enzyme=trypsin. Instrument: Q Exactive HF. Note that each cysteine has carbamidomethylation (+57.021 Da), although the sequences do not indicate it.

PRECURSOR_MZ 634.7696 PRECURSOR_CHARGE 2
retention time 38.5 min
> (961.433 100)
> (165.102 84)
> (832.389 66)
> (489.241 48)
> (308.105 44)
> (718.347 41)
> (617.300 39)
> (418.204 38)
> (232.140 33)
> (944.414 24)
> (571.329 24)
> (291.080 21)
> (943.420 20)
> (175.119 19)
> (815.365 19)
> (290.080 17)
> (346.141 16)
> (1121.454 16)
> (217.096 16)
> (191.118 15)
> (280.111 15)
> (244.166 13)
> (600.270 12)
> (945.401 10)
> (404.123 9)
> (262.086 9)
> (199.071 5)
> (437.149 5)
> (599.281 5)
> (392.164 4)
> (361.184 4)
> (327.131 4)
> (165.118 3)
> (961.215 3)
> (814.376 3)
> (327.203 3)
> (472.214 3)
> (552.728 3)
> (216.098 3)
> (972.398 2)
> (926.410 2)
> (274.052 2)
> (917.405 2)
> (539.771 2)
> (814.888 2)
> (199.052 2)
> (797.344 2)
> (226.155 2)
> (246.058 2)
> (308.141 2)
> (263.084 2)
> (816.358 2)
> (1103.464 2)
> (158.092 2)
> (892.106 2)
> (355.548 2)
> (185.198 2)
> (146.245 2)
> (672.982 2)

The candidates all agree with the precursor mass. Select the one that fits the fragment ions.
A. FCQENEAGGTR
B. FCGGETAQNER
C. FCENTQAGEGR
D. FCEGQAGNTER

C
In terms of matched b and y ions, the counts are 4 for A, 7 for B, 12 for C and 6 for D.

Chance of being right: 0.99
Explained peaks: 158.09: y(1)-NH3 | 175.12: y(1) | 216.10: int(NT) | 232.14: y(2) | 262.09: int(CE-CO) | 280.11: a(2) | 290.08: int(CE) | 308.11: b(2) | 361.18: y(3) | 404.12: int(CEN) | 418.20: y(4) | 437.15: b(3) | 472.21: y(5)-NH3 | 489.24: y(5) | 552.73: y(10)-NH3^2+ | 600.27: y(6)-NH3 | 617.30: y(6) | 718.35: y(7) | 814.38: y(8)-H2O | 815.37: y(8)-NH3 | 832.39: y(8) | 943.42: y(9)-H2O | 944.41: y(9)-NH3 | 961.43: y(9) | 1121.45: y(10)